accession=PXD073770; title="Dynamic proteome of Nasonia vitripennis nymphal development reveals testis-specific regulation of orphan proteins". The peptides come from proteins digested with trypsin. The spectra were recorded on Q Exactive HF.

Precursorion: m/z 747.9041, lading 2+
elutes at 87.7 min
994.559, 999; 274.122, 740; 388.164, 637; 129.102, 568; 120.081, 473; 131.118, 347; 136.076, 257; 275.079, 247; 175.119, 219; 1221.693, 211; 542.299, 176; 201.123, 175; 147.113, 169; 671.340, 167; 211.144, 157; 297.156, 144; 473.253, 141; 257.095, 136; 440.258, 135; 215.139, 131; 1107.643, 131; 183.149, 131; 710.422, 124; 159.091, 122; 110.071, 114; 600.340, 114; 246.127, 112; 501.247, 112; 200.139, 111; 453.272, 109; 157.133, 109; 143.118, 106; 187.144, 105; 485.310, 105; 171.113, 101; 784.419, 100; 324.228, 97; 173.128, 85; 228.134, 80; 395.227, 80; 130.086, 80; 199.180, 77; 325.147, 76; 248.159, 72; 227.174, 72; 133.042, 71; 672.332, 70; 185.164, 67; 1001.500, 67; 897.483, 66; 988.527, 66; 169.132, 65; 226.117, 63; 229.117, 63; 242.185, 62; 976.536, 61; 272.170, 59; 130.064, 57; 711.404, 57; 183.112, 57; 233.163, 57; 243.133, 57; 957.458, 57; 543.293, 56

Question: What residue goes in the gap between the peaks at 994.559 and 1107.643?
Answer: The step is 113.084; leucine or isoleucine (L/I) has residue mass 113.084 and matches it.

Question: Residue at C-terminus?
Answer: K, lysine.

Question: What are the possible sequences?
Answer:
1. LC(cam)NLPLIEFFTK - 99%

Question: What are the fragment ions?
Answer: y1 at 147.11; y2 at 248.16; y3 at 395.23; y4 at 542.30; y5 at 671.34; y6 at 784.42; y8 at 994.56; y9 at 1107.64; y10 at 1221.69; b2 at 274.12; b3 at 388.16; b4 at 501.25; y1-H2O at 129.10; y1-NH3 at 130.09; y7-H2O 2+ at 440.26; a2 at 246.13; a4 at 473.25; int. LP-CO at 183.15; int. LI-CO at 199.18; int. NL-CO at 200.14; int. LP at 211.14; int. IE-CO at 215.14; int. LI at 227.17; int. NL at 228.13; int. IE at 243.13; int. C(cam)N at 275.08; int. LPL at 324.23; int. PLIE at 453.27; int. PLIEF at 600.34; imm F at 120.08; imm C(cam) at 133.04

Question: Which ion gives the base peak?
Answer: m/z 994.559 = y8; the last 8 residues (PLIEFFTK), charge 1+.

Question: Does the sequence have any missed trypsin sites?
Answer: Missed cleavages: none.

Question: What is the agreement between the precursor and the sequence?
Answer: m/z calculated: 747.9049. Resulting error: -1.1 ppm.